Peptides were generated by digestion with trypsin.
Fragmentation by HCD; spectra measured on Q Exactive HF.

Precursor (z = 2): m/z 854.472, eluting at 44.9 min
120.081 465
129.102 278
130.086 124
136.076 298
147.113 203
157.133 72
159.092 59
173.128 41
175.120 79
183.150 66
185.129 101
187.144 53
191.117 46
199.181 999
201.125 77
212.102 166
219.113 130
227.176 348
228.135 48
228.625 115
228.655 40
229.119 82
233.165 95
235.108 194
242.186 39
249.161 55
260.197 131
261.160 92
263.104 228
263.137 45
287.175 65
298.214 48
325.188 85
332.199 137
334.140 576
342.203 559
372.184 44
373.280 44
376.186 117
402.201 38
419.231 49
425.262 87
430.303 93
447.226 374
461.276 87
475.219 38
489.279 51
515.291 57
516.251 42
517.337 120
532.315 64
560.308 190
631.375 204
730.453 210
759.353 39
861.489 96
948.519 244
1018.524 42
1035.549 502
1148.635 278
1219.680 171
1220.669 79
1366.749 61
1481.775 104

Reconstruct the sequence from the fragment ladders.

At charge 2+, a precursor m/z of 854.472 gives a neutral mass of 1706.929 Da.

For the y series, read from the C-terminus and start from water plus a proton (19.018):
y1 147.113: +128.095 = K
y2 260.197: +113.084 = L/I
y3 373.280: +113.083 = L/I
y4 430.303: +57.023 = G
y5 517.337: +87.034 = S
y6 631.375: +114.038 = N
y7 730.453: +99.078 = V
y8 861.489: +131.036 = M
y9 948.519: +87.030 = S
y10 1035.549: +87.030 = S
y11 1148.635: +113.086 = L/I
y12 1219.680: +71.045 = A
y13 1366.749: +147.069 = F
y14 1481.775: +115.026 = D
Spacing between the final y ion and MH+: 226.16 = possibly L/I + L/I

b series from the N-terminal end, starting value H+ (1.007):
b2 227.176: +226.169 = possibly L/I + L/I
b3 342.203: +115.027 = D
b4 489.279: +147.076 = F
b5 560.308: +71.029 = A

Putting the steps together: (226.169 Da)DFALSSMVNSGLLK. This is not a full sequence. Any L could be I.

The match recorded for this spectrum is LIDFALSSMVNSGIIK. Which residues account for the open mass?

LI accounts for the 226.169 gap (calc. 226.168).
Whole peptide: calculated 1706.928 Da, measured 1706.929.

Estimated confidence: near certain
Interpreted peaks:
- 120.081: F immonium
- 129.102: y1-H2O
- 130.086: y1-NH3
- 147.113: y1
- 157.133: int. AL-CO
- 173.128: int. LS-CO
- 185.129: int. AL
- 191.117: int. FA-CO
- 199.181: a2
- 201.125: int. LS
- 219.113: int. FA
- 227.176: b2
- 229.119: int. ID
- 235.108: int. DF-CO
- 242.186: y2-H2O
- 260.197: y2
- 263.104: int. DF
- 332.199: int. FAL
- 334.140: int. DFA
- 342.203: b3
- 373.280: y3
- 376.186: int. IDF
- 419.231: int. FALS
- 430.303: y4
- 447.226: int. IDFA
- 461.276: a4
- 489.279: b4
- 517.337: y5
- 532.315: a5
- 560.308: b5
- 631.375: y6
- 730.453: y7
- 861.489: y8
- 948.519: y9
- 1018.524: y10-NH3
- 1035.549: y10
- 1148.635: y11
- 1219.680: y12
- 1366.749: y13
- 1481.775: y14